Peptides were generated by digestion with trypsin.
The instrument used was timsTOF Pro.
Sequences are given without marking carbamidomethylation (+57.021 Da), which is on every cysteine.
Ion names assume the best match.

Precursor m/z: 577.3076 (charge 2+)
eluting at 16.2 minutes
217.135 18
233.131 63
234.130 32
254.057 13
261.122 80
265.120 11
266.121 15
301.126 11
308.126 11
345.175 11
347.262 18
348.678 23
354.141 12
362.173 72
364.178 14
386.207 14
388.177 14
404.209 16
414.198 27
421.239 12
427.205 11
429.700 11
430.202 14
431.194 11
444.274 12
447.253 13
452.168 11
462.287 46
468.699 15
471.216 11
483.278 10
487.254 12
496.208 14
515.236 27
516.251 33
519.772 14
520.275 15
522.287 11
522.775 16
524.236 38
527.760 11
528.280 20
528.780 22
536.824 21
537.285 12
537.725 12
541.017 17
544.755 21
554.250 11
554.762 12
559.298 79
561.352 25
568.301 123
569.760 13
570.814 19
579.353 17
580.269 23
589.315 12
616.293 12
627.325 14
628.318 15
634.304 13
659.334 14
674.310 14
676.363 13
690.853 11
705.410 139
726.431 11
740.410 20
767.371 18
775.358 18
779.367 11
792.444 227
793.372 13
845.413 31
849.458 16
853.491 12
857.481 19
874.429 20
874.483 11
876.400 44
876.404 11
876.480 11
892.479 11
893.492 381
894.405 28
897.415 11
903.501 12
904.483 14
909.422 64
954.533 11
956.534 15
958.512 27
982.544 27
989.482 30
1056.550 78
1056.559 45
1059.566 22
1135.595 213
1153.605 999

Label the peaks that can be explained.
462.287 [y(4)], 561.352 [y(5)], 705.410 [y(7)], 792.444 [y(8)], 893.492 [y(9)], 447.253 [y(9)++], 1056.559 [y(10)], 528.780 [y(10)++], 261.122 [b(2)], 362.173 [b(3)], 793.372 [b(8)], 894.405 [b(9)], 444.274 [y(4)-H2O], 876.480 [y(9)-NH3], 519.772 [y(10)-H2O++], 520.275 [y(10)-NH3++], 431.194 [b(4)-H2O], 674.310 [b(7)-H2O], 775.358 [b(8)-H2O], 876.404 [b(9)-H2O], 989.482 [b(10)-H2O], 233.131 [a(2)], 568.301 [precursor-H2O++], 1153.605 [precursor], 345.175 [internal GSVT]

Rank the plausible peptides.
{"PYTSGSVTTIK": "99%"}

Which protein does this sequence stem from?
Glucan endo-1,3-beta-D-glucosidase (Amuc_0724, B2UQ26), residues 95 to 105.

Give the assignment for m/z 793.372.
m/z 793.372 is assigned as b(8), that is, the first 8 residues (PYTSGSVT), charge 1+.

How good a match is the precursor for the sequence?
Theory gives m/z 577.3086; the error is then -1.7 ppm.

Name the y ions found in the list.
y4, y5, y7, y8, y9 and y10.